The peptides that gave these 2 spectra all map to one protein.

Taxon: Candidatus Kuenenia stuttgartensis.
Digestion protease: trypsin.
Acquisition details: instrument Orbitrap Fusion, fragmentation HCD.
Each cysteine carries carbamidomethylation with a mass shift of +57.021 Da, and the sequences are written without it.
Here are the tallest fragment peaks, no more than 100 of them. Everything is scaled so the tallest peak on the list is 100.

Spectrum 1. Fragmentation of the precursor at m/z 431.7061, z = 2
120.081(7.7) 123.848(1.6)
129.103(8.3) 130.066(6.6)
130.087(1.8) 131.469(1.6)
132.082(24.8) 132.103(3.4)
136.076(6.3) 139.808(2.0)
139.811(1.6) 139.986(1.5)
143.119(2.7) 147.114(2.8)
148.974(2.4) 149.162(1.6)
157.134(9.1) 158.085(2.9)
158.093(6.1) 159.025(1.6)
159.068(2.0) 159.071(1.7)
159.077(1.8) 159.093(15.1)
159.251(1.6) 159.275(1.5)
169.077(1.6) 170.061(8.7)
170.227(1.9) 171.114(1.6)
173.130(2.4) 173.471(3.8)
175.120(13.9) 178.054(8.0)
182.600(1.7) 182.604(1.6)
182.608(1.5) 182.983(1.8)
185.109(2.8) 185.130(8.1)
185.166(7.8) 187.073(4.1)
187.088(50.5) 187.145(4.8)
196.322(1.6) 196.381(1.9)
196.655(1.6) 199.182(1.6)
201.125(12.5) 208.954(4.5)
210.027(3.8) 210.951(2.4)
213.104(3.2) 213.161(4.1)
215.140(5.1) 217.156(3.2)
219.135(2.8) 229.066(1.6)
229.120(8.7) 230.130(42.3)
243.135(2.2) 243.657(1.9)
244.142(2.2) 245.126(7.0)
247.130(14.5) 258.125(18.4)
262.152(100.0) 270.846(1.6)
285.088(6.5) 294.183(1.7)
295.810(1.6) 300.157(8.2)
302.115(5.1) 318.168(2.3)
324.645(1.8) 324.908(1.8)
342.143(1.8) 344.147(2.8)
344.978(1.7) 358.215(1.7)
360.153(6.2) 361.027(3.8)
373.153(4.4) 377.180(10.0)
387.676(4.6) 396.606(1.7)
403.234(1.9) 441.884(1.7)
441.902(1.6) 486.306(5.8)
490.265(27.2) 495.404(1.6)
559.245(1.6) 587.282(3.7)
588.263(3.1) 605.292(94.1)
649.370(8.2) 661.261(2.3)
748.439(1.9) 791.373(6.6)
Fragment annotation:
y1 +R	175.120
y2 +S	262.152
y3 +D	377.180
y4 +L	490.265
y5 +D	605.292
y6 +W	791.373
b2 +AW	258.125
b3 +D	373.153
y1-NH3	158.093
y2-H2O	244.142
y2-NH3	245.126
y3-NH3	360.153
y5-H2O	587.282
y5-NH3	588.263
y6-NH3(2+)	387.676
a2	230.130
DL-CO internal	201.125
DL internal	229.120
WD internal	302.115
DLD internal	344.147
immonium W	159.093
Suggested sequence: AWDLDSR
Match confidence: high

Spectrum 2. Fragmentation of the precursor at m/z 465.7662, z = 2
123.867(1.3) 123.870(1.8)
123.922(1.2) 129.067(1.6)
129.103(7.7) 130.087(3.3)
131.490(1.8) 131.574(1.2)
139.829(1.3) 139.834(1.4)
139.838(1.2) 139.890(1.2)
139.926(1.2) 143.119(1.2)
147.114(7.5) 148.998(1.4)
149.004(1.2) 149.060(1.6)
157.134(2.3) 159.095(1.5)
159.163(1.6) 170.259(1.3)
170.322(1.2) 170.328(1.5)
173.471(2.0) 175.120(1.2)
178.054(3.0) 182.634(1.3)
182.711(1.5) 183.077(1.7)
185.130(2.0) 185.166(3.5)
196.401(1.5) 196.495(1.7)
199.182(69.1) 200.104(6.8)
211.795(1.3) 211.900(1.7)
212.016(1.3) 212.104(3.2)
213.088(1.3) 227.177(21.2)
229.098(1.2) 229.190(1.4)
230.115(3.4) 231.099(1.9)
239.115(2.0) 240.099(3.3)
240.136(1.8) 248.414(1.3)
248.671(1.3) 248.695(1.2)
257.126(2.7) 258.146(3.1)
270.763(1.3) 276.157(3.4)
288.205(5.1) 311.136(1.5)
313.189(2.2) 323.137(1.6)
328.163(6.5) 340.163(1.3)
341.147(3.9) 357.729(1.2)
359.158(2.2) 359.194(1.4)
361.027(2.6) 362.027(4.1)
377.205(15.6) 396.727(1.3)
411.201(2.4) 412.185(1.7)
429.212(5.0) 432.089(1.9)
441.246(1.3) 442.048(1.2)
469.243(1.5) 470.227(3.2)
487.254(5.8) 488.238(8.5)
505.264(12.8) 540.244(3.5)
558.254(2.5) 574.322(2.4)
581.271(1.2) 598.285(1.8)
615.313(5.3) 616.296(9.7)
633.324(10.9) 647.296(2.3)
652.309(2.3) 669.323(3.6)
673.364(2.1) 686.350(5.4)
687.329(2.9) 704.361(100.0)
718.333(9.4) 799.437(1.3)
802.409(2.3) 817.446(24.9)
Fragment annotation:
y1 +K	147.114
y2 +E	276.157
y3 +T	377.205
y4 +Q	505.264
y5 +Q	633.324
y6 +A	704.361
y7 +L	817.446
b2 +LL	227.177
y1-H2O	129.103
y1-NH3	130.087
y2-H2O	258.146
y3-H2O	359.194
y4-H2O	487.254
y4-NH3	488.238
y5-H2O	615.313
y5-NH3	616.296
y6-H2O	686.350
y6-NH3	687.329
y7-H2O	799.437
a2	199.182
LA-CO internal	157.134
LA internal	185.130
AQ internal	200.104
QT-H2O internal	212.104
TE-H2O internal	213.088
QT internal	230.115
TE internal	231.099
QQ internal	257.126
LAQ internal	313.189
AQQ internal	328.163
QTE-H2O internal	341.147
QTE internal	359.158
AQQT internal	429.212
LAQQ internal	441.246
Suggested sequence: LLAQQTEK
Match confidence: high

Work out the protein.
Energy-dependent translational throttle protein EttA (oleB, Q1Q5R4, Kuenenia stuttgartiensis).

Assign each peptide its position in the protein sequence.
AWDLDSR (142-148), LLAQQTEK (302-309).

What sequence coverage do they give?
Out of 561 residues, 15; that is 3%.